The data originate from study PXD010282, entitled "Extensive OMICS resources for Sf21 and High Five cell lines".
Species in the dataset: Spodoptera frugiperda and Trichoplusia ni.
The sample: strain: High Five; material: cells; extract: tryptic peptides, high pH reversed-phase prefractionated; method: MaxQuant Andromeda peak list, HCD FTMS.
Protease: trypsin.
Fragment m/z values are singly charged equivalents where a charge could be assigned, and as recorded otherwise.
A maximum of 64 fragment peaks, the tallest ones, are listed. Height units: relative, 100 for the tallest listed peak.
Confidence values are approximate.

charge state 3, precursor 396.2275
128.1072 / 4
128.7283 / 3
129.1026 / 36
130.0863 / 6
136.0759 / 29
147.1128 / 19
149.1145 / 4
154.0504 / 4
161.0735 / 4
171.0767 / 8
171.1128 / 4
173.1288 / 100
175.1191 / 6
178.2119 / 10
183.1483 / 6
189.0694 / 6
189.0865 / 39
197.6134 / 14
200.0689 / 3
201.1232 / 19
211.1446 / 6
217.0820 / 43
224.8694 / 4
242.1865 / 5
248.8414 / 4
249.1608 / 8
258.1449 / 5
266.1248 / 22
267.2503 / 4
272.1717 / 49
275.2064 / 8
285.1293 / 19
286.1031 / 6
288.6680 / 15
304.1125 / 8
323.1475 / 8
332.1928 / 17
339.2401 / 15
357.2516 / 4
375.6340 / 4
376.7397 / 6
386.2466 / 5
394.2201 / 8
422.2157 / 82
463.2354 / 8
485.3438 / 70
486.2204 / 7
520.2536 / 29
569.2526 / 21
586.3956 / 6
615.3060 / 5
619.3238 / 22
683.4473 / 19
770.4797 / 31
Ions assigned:
147.1128	y(1)+
275.2064	y(2)+
485.3438	y(4)+
586.3956	y(5)+
683.4473	y(6)+
770.4797	y(7)+
201.1232	b(2)+
129.1026	y(1)-H2O+
130.0863	y(1)-NH3+
376.7397	y(7)-H2O++
486.2204	b(5)-H2O+
173.1288	a(2)+
286.1031	internal SES-H2O
304.1125	internal SES
339.2401	internal PLK
Hits: {"TVSESPTPLKK": "confident, 99%"}
Chemical formula: C52H91N13O18 | Precursor error: +0.1 ppm | Matched intensity: 40% | Bonds covered: 7 of 10 | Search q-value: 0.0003 | From protein: Uncharacterized protein LOC113503390 (LOC113503390, A0A7E5WL96) | Organism: Trichoplusia ni | Neutral mass: 1185.661 Da